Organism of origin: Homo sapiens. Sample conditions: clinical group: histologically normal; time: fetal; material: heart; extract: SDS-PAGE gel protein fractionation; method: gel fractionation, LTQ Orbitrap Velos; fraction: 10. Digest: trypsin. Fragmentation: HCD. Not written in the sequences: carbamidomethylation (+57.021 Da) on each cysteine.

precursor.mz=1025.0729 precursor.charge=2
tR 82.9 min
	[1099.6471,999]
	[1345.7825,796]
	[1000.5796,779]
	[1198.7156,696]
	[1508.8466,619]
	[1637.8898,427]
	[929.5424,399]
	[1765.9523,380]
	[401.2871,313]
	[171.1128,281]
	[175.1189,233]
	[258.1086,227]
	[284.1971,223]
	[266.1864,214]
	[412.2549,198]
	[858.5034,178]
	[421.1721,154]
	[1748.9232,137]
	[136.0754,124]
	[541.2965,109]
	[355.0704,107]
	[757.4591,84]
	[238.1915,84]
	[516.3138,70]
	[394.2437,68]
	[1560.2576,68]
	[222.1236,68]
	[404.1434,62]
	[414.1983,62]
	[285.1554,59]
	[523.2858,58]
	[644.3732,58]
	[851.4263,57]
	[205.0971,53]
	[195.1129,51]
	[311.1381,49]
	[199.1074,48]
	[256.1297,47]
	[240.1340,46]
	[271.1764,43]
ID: [+42.0106]-LKQEYFVVAATLQDIIR (99%)
Chemical formula: C95H153N23O27 | Mass error: +0.3 ppm | Precursor neutral mass: 2048.131 Da | Order taken from the database: L1-K2
Fragment ions: Imm-Y (136.0754), int VA (171.1128), y1 (175.1189), int QE (258.1086), b2-H2O (266.1864), y2-NH3 (271.1764), b2 (284.1971), int YF (311.1381), b3-H2O (394.2437), y3 (401.2871), b3 (412.2549), int QEY (421.1721), y4 (516.3138), b4-H2O (523.2858), b4 (541.2965), y5 (644.3732), y6 (757.4591), b6 (851.4263), y7 (858.5034), y8 (929.5424), y9 (1000.5796), y10 (1099.6471), y11 (1198.7156), y12 (1345.7825), y13 (1508.8466), y14 (1637.8898), y15-NH3 (1748.9232), y15 (1765.9523)